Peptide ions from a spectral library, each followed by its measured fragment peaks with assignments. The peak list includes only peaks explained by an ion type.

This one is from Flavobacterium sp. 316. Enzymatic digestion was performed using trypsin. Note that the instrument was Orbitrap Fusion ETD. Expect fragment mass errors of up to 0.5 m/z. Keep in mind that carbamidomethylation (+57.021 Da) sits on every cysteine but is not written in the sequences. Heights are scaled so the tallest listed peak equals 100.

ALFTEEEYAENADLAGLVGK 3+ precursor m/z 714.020
136.07; 100.0 (imm Y)
544.39; 53.9 (y6+)
157.16; 44.9 (a2+)
129.16; 44.6 (y1-H2O+)
303.26; 44.2 (y3+)
204.23; 40.2 (y2+)
473.37; 39.6 (y5+)
772.49; 34.5 (y8+)
120.26; 32.2 (imm F)
147.22; 29.8 (y1+)
185.20; 29.2 (b2+)
657.44; 27.9 (y7+)
957.55; 21.7 (y10+)
773.46; 18.0 (y8+ isotope)
843.54; 17.2 (y9+)
545.37; 16.4 (y6+ isotope)
820.39; 15.6 (b7+)
658.47; 14.7 (y7+ isotope)
416.23; 13.5 (y4+ or b4-NH3+)
958.52; 13.1 (y10+ isotope)
844.58; 11.5 (y9+ isotope)
ID confidence: secure